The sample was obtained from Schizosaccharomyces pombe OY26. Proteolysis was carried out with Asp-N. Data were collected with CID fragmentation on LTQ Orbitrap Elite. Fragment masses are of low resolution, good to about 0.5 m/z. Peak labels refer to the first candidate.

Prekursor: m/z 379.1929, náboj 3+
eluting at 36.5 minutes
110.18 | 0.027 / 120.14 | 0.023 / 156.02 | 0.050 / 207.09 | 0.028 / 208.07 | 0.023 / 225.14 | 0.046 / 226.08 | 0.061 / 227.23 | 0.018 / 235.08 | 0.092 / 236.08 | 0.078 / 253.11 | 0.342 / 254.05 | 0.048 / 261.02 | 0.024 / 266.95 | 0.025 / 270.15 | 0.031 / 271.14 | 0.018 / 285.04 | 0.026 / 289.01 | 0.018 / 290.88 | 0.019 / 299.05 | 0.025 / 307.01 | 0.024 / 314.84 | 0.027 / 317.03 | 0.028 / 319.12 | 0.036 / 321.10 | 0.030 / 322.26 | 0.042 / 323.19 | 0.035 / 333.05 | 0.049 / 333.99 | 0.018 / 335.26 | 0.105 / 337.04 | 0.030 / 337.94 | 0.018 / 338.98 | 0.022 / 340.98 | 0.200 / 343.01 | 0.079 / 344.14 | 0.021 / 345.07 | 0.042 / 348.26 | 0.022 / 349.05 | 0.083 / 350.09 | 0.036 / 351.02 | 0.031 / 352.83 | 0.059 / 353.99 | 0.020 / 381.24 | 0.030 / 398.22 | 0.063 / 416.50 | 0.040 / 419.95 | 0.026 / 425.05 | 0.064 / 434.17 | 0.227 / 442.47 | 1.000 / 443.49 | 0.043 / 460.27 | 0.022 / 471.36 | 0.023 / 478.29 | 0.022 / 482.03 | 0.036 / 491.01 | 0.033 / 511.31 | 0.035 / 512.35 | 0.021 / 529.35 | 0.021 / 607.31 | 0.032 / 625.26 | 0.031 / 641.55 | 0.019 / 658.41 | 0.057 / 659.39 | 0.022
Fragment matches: [(442.47, "y7++"), (253.11, "b2"), (434.17, "b7++"), (340.98, "y8+++"), (235.08, "b2-H2O"), (398.22, "y3"), (658.41, "y5"), (156.02, "y1"), (225.14, "a2"), (511.31, "y4"), (270.15, "y2"), (625.26, "b5"), (120.14, "Imm-F"), (478.29, "b4"), (659.39, "y5 isotope")]
Match: DHPQFIKNH, probability 99%
Mods: none | Elemental formula: C51H74N16O14 | Precursor error: -0.1 ppm | Intensity explained: 57% | Backbone bonds with an ion: 7 of 8 | Species: Schizosaccharomyces pombe